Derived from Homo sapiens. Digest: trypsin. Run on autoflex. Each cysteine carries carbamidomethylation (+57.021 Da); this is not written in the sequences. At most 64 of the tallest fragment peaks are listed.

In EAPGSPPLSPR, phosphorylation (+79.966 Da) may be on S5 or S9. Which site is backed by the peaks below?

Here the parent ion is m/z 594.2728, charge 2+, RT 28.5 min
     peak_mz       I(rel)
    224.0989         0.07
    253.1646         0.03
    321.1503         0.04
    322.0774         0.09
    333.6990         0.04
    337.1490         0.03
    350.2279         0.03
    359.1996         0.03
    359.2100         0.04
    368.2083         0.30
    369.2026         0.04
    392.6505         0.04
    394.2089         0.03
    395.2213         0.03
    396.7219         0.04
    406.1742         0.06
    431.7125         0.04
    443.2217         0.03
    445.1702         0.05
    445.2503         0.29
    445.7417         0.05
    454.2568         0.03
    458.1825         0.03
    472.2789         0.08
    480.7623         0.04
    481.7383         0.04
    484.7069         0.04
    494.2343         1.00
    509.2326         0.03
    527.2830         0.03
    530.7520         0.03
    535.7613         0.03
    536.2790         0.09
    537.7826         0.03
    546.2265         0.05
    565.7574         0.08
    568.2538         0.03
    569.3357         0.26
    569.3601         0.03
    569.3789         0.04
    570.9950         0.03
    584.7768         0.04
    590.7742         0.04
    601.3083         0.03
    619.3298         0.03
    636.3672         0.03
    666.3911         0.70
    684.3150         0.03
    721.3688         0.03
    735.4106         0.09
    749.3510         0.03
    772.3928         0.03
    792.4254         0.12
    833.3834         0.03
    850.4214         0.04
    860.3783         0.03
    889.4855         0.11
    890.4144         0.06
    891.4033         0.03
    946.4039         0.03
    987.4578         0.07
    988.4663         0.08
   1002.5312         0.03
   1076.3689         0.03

The ions y4 at 472.2789, y5 at 569.3357 and y6 at 666.3911 fit S5 and not S9. The peptide is EAPGS[+79.9663]PPLSPR, with the modification on S5.

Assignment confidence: 99%
Ions assigned:
359.20  y3
472.28  y4
569.34  y5
666.39  y6
333.70  y6^2
833.38  y7
890.41  y8
987.46  y9
494.23  y9^2
735.41  y7-H3PO4
368.21  y7-H3PO4^2
792.43  y8-H3PO4
396.72  y8-H3PO4^2
889.49  y9-H3PO4
445.25  y9-H3PO4^2
480.76  y10-H3PO4^2
337.15  b4-H2O
322.08  internal PGS[+79.9663]
988.47  y9 iso1